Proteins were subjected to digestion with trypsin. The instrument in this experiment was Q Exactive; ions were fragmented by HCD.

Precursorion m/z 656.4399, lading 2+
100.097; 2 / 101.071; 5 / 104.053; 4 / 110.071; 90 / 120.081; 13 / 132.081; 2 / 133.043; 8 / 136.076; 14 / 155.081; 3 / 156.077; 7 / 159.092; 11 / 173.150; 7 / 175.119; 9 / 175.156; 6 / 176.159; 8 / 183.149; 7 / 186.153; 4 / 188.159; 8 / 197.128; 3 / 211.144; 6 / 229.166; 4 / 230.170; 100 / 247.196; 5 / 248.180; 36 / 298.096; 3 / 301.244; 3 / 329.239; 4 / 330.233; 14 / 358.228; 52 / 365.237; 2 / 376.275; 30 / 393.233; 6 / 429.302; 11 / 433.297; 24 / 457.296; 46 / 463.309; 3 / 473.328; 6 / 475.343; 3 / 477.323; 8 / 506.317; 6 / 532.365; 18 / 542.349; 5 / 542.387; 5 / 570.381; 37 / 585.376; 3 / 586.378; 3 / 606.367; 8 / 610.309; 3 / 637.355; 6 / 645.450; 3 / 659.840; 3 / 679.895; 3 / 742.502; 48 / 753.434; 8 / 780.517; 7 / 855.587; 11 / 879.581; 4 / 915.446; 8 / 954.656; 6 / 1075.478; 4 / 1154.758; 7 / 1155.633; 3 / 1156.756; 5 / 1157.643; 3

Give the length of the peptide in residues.
It contains 8 residues.

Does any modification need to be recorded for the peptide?
Yes. Modification(s): a TMT 6/10/11-plex tag on the N-terminus and a TMT 6/10/11-plex tag on K8.

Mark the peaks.
y1 +K[TMT6plex] = 376.275, y2 +G = 433.297, y3 +V = 532.365, y4 +I = 645.450, y5 +P = 742.502, y6 +L = 855.587, y7 +V = 954.656, b1 +[TMT6plex]-Q = 358.228, b2 +V = 457.296, b3 +L = 570.381, b5 +PI = 780.517, b6 +V = 879.581, a1 = 330.233, a2 = 429.302, a3 = 542.387, Imm-Q = 101.071, whole tag = 230.170

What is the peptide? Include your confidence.
[TMT6plex]-QVLPIVGK[TMT6plex]
Match probability: 0.99
Probably mixed in: [TMT6plex]-YLMYDC[Carbamidomethyl]HFETK[TMT6plex] [z=3] - y2 = 477.323, b2 = 506.317, y3 = 606.367, b3 = 637.355, y4 = 753.434, b5 = 915.446, b6 = 1075.478